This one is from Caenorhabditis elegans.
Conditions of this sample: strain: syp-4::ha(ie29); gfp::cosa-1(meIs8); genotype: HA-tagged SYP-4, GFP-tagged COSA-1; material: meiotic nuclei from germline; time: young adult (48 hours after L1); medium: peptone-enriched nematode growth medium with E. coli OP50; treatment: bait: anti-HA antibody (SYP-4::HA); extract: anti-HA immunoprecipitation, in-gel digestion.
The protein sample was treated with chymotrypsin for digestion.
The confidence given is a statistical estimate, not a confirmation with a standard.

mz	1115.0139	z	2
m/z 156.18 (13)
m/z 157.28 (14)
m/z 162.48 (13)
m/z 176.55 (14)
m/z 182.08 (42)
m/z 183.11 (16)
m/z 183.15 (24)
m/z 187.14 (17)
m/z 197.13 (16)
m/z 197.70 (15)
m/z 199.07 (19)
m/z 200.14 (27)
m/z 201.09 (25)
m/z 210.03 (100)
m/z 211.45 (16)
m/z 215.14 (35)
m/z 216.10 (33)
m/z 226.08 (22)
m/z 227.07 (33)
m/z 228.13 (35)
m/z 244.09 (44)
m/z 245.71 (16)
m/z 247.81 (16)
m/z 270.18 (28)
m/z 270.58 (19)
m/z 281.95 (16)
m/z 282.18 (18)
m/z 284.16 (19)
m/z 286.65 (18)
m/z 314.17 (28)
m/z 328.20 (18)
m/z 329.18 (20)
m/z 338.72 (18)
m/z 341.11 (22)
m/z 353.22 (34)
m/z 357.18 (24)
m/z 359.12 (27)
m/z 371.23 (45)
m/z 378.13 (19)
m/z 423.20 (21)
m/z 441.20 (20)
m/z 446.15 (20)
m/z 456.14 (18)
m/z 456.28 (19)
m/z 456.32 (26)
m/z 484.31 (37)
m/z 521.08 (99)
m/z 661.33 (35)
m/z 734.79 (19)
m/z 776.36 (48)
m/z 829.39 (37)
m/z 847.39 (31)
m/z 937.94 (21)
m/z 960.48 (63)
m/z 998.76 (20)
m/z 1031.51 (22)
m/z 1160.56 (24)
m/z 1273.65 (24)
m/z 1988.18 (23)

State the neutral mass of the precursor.
Computed: 2228.013 Da. Method: (m/z − 1.00728) × 2.

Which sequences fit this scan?
AKQAFDDAIAELDTLNEDSY (almost certain)

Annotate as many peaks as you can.
m/z 182.08: y1
m/z 200.14: b2
m/z 328.20: b3
m/z 661.33: b6
m/z 776.36: b7
m/z 847.39: b8
m/z 960.48: b9
m/z 1031.51: b10
m/z 1160.56: b11
m/z 1273.65: b12
m/z 183.11: b2-NH3
m/z 829.39: b8-H2O
m/z 314.17: internal IAE
m/z 329.18: internal TLN
m/z 341.11: internal NED-H2O
m/z 357.18: internal LNE
m/z 359.12: internal NED
m/z 378.13: internal FDD
m/z 446.15: internal NEDS

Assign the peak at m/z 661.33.
That peak, m/z 661.33, is b6: the first 6 residues (AKQAFD), charge 1+.